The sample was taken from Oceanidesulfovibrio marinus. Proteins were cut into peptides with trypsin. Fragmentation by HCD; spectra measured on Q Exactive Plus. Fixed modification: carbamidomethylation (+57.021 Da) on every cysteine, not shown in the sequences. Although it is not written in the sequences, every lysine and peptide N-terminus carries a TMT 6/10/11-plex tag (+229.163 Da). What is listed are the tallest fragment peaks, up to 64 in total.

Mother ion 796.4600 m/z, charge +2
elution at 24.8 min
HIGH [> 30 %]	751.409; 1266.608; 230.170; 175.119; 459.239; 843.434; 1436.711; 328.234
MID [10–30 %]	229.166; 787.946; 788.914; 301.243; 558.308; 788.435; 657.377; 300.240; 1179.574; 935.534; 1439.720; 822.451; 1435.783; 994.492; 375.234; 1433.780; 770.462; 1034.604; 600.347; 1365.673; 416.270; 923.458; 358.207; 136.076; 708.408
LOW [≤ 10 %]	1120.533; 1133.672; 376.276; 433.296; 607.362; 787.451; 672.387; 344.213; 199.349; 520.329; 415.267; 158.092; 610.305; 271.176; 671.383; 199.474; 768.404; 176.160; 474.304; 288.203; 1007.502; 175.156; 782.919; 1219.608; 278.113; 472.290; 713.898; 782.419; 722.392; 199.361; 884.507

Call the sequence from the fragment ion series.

Precursor: m/z 796.4600; charge: 2+; neutral mass: 1590.905 Da.

Start at 19.018 (water plus a proton) and follow the y series from the C-terminus:
y1 376.276: +357.258 = K(+229.16)
y2 433.296: +57.020 = G
y3 520.329: +87.033 = S
y4 607.362: +87.033 = S
y5 708.408: +101.046 = T
y6 822.451: +114.043 = N
y7 935.534: +113.083 = L/I
y8 1034.604: +99.070 = V
y9 1133.672: +99.068 = V
Step from the last y ion to MH+: 458.24 = possibly D + N, after taking off the terminal +229.16

With a proton (1.007) as the starting point, the b ladder from the N-terminus reads:
b1 344.213: +343.206 = N with the terminal +229.16
b2 459.239: +115.026 = D
b3 558.308: +99.069 = V
b4 657.377: +99.069 = V
b5 770.462: +113.085 = L/I
b6 884.507: +114.045 = N

NDVVLNTSSGK matches; calculated mass 1590.898 Da. The masses do not tell L from I, so that choice is not read from the ladders.

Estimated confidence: 0.99
Labelled peaks:
ion	m/z
y1	376.276
y2	433.296
y3	520.329
y4	607.362
y5	708.408
y6	822.451
y7	935.534
y8	1034.604
y9	1133.672
b1	344.213
b2	459.239
b3	558.308
b4	657.377
b5	770.462
b6	884.507
y2-NH3	416.270
prec-H2O(2+)	787.451
prec-NH3(2+)	787.946
cleaved tag	230.170